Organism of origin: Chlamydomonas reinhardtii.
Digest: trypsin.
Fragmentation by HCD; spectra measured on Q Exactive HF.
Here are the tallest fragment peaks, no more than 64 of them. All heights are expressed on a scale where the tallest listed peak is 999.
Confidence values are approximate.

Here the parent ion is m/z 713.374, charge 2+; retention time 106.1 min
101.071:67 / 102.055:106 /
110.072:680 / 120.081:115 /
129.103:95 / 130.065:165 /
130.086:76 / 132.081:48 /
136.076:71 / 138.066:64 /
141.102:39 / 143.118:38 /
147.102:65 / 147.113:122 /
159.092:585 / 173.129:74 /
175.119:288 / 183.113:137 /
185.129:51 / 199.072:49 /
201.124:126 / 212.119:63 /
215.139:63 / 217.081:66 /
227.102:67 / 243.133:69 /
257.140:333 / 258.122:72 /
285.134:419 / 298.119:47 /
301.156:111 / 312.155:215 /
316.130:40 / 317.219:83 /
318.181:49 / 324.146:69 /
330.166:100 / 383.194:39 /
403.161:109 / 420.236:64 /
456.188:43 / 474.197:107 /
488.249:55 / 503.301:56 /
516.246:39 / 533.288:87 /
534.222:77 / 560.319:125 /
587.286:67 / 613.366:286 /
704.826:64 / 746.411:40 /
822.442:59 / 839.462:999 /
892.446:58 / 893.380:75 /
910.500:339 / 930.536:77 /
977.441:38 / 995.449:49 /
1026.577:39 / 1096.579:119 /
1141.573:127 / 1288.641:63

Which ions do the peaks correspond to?
y1 = 175.119; y5 = 613.366; y7 = 839.462; y7++ = 420.236; y8 = 910.500; y9 = 1096.579; b2 = 201.124; b3 = 330.166; b4 = 516.246; b5 = 587.286; y7-NH3 = 822.442; b2-H2O = 183.113; b3-H2O = 312.155; a2 = 173.129; a4 = 488.249; internal SE-H2O = 199.072; internal SE = 217.081; internal PE = 227.102; internal WA = 258.122; internal EW-H2O = 298.119; internal EW = 316.130; internal SEW = 403.161; internal SEWA = 474.197; immonium E = 102.055; immonium W = 159.092

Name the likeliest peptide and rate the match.
LSEWAPEPLVER
Certainty: 99%
Next best: none found
Probable second peptide in the scan: HFTSMYVGWGIK [z=2] - y1 = 147.113; b2 = 285.134; y3 = 317.219; y4 = 503.301; y5 = 560.319; y10 = 1141.573; y11 = 1288.641